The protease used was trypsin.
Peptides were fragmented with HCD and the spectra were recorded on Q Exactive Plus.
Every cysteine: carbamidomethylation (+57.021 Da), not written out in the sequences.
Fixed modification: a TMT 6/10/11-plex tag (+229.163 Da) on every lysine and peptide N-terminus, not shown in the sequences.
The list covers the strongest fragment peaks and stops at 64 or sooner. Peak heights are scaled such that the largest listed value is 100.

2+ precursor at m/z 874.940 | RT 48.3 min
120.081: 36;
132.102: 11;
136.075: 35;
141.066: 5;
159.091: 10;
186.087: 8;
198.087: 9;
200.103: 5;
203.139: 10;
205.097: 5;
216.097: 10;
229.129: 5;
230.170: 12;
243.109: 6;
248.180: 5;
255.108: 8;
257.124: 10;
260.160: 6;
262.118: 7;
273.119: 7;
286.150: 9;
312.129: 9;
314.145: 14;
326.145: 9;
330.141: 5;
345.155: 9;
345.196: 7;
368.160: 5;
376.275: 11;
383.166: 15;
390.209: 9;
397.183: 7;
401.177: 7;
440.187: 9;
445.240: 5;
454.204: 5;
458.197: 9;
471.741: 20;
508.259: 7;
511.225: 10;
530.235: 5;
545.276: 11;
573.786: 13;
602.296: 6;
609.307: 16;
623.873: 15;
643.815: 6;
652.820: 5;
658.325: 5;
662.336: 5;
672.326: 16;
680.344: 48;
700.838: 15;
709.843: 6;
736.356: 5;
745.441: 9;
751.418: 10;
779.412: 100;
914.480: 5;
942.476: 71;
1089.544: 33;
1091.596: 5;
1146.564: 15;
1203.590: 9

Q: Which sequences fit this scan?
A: DYTAVYFGGTGGAGAL
Confidence in the match: almost certain
Runners-up: nothing close

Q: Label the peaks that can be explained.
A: b5 779.412 | b6 942.476 | b4 680.344 | imm F 120.081 | imm Y 136.075 | b7 1089.544 | b3 609.307 | b8 1146.564 | whole tag 230.170 | y1 132.102 | GGT internal 216.097 | y2 203.139 | a5 751.418 | GAGA internal 257.124 | b9 1203.590 | GGT-H2O internal 198.087 | GGA internal 186.087 | b2 508.259 | b1 345.196 | FGG internal 262.118 | GGTG internal 273.119 | GGAG internal 243.109 | y3 260.160 | a6 914.480 | YFG internal 368.160 | AGA internal 200.103 | y6 445.240 | FG internal 205.097 | b4-H2O 662.336

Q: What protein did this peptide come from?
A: Fe-S-containing hydro-lyase (DQK91_19505, A0A6P1ZCN0), residues 116 to 131.